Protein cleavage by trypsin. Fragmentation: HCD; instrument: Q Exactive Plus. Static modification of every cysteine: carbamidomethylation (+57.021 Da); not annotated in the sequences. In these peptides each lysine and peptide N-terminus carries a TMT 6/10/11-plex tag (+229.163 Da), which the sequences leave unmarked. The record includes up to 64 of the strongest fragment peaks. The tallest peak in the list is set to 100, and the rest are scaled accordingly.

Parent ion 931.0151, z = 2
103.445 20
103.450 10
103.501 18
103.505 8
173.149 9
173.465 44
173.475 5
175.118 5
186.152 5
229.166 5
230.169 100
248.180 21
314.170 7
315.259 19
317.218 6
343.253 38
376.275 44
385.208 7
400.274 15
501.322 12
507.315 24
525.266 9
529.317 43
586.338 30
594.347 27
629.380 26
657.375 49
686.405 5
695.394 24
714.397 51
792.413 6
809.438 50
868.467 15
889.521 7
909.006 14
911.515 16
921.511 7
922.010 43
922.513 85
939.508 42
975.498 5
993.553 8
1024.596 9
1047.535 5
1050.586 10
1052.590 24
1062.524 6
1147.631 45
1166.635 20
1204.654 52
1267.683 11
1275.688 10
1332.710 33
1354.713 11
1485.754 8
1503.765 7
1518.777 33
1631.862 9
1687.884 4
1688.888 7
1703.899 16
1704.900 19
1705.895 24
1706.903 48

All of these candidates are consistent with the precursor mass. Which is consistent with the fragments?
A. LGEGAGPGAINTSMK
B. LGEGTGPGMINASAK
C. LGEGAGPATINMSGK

(A)
The b and y ion matches total 26 for A, 9 for B and 14 for C.

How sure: 99%
Fragment ions: tag ion at 230.169; a(1) at 315.259; b(1) at 343.253; y(1) at 376.275; b(2) at 400.274; a(3) at 501.322; y(2) at 507.315; b(3) at 529.317; b(4) at 586.338; y(3) at 594.347; a(5) at 629.380; b(5) at 657.375; a(6) at 686.405; y(4) at 695.394; b(6) at 714.397; y(5)-NH3 at 792.413; y(5) at 809.438; b(8) at 868.467; a(9) at 911.515; precursor-H2O++ at 922.010; y(6) at 922.513; b(9) at 939.508; y(7) at 993.553; a(10) at 1024.596; y(8) at 1050.586; b(10) at 1052.590; y(9) at 1147.631; b(11) at 1166.635; y(10) at 1204.654; b(12) at 1267.683; y(11) at 1275.688; y(12) at 1332.710; b(13) at 1354.713; b(14) at 1485.754; y(14) at 1518.777